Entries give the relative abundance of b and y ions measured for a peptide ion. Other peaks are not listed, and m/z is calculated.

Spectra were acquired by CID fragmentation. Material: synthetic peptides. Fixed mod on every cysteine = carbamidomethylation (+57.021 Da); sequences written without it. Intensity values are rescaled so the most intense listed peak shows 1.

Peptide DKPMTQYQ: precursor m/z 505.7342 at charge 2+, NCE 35
147.076 [0.04] "y1"
244.129 [0.19] "b2"
310.140 [0.26] "y2"
432.700 [0.03] "b7²⁺"
438.198 [0.08] "y3"
448.221 [0.05] "y7²⁺"
472.222 [0.14] "b4"
539.246 [0.16] "y4"
573.270 [0.09] "b5"
670.286 [0.02] "y5"
701.329 [0.26] "b6"
767.339 [1.00] "y6"
864.392 [0.31] "b7"

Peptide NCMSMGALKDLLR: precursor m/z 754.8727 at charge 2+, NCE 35
275.081 [0.21] "b2"
288.203 [0.03] "y2"
379.250 [0.02] "y6²⁺"
401.287 [0.40] "y3"
406.121 [0.16] "b3"
443.279 [0.02] "y8²⁺"
493.153 [0.10] "b4"
508.800 [0.04] "y9²⁺"
516.314 [0.36] "y4"
552.316 [0.08] "y10²⁺"
617.836 [0.34] "y11²⁺"
624.194 [0.03] "b5"
644.409 [0.38] "y5"
681.215 [0.04] "b6"
697.851 [0.38] "y12²⁺"
757.493 [0.03] "y6"
828.530 [0.23] "y7"
865.336 [0.07] "b8"
885.552 [1.00] "y8"
993.431 [0.03] "b9"
1016.592 [0.48] "y9"
1103.624 [0.91] "y10"
1108.458 [0.41] "b10"
1221.542 [0.05] "b11"
1234.665 [0.50] "y11"
1334.627 [0.11] "b12"

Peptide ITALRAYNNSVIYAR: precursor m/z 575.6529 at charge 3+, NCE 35
175.119 [0.03] "y1"
215.139 [0.10] "b2"
246.156 [0.02] "y2"
261.655 [0.04] "y4²⁺"
286.176 [0.01] "b3"
311.190 [0.02] "y5²⁺"
313.703 [0.01] "b6²⁺"
354.706 [0.01] "y6²⁺"
395.235 [0.03] "b7²⁺"
409.219 [0.27] "y3"
411.727 [0.03] "y7²⁺"
452.256 [0.05] "b8²⁺"
468.749 [0.04] "y8²⁺"
509.277 [0.07] "b9²⁺"
522.303 [1.00] "y4"
550.280 [0.06] "y9²⁺"
552.793 [0.49] "b10²⁺"
555.361 [0.07] "b5"
585.799 [0.06] "y10²⁺"
602.328 [0.52] "b11²⁺"
621.372 [0.41] "y5"
626.398 [0.03] "b6"
658.870 [0.07] "b12²⁺"
663.849 [0.05] "y11²⁺"
708.404 [0.13] "y6"
720.391 [0.11] "y12²⁺"
740.401 [0.03] "b13²⁺"
755.910 [0.60] "y13²⁺"
775.920 [0.05] "b14²⁺"
789.462 [0.07] "b7"
806.434 [0.28] "y14²⁺"
822.447 [0.04] "y7"
903.505 [0.04] "b8"
936.490 [0.02] "y8"
1017.548 [0.02] "b9"
1104.580 [0.04] "b10"
1203.648 [0.03] "b11"

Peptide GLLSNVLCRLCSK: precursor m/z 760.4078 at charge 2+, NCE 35
234.145 [0.08] "y2"
284.197 [0.06] "b3"
371.229 [0.03] "b4"
394.175 [0.25] "y3"
468.741 [0.06] "y7²⁺"
485.272 [0.02] "b5"
507.260 [0.17] "y4"
518.276 [0.03] "y8²⁺"
563.824 [0.03] "b10²⁺"
575.297 [0.18] "y9²⁺"
584.340 [0.12] "b6"
618.813 [0.65] "y10²⁺"
643.839 [0.04] "b11²⁺"
663.361 [0.29] "y5"
675.355 [0.73] "y11²⁺"
687.355 [0.02] "b12²⁺"
697.424 [0.09] "b7"
731.897 [0.08] "y12²⁺"
823.391 [0.61] "y6"
857.455 [0.03] "b8"
936.475 [1.00] "y7"
1013.556 [0.25] "b9"
1035.544 [0.27] "y8"
1126.640 [0.43] "b10"
1149.587 [0.24] "y9"
1236.619 [0.31] "y10"
1286.671 [0.35] "b11"
1349.703 [0.04] "y11"
1373.703 [0.16] "b12"

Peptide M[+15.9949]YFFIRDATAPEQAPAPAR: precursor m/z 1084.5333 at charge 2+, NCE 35
710.394 [0.33] "y7"
936.490 [0.33] "y9"
989.455 [0.33] "b7"
1179.612 [1.00] "y12"